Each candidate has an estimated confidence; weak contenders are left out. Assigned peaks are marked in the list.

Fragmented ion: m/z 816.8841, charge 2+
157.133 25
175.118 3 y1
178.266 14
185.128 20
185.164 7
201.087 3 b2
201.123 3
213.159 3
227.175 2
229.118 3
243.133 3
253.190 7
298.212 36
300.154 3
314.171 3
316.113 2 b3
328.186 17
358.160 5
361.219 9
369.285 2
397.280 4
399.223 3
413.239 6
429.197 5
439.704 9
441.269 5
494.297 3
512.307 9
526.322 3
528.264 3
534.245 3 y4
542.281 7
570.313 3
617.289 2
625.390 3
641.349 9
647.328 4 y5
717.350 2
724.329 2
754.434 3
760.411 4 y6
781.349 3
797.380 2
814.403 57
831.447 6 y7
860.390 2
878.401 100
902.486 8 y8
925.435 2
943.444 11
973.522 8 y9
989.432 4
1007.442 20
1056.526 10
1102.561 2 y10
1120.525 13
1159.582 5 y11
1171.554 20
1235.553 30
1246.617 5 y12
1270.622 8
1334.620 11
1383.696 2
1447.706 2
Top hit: AEDASGEAAALLNNMR
Conf.: probable, 90%
Molecular formula: C65H109N21O26S; Calculated monoisotopic mass: 1631.7573 Da; Precursor error: -2.3 ppm; Backbone bonds with an ion: 12 of 15; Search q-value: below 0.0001; Protein: Solute carrier family 12 member 5 (SLC12A5, A0A2I3ME82); Location: 239-254; Neutral mass: 1631.754 Da
Probably mixed in: AILVDLEPGTM[Oxidation]DSVR (2+, m/z 816.42): b2 185.13, b3 298.21, y3 361.22, b4 397.28, b5 512.31, b6 625.39, y6 724.33, b7 754.43, y7 781.35, y8 878.40, y9 1007.44, y10 1120.53, y11 1235.55, y12 1334.62, y13 1447.71

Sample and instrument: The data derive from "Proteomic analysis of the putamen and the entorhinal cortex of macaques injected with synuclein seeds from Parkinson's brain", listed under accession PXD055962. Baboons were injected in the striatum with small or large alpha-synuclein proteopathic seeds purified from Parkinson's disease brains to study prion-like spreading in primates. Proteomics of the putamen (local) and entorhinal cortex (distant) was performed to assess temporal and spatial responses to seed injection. Conditions of this sample: organism: Papio (baboon). Proteolytic enzyme: trypsin. Spectra were acquired by HCD fragmentation; the instrument was Orbitrap Fusion Lumos.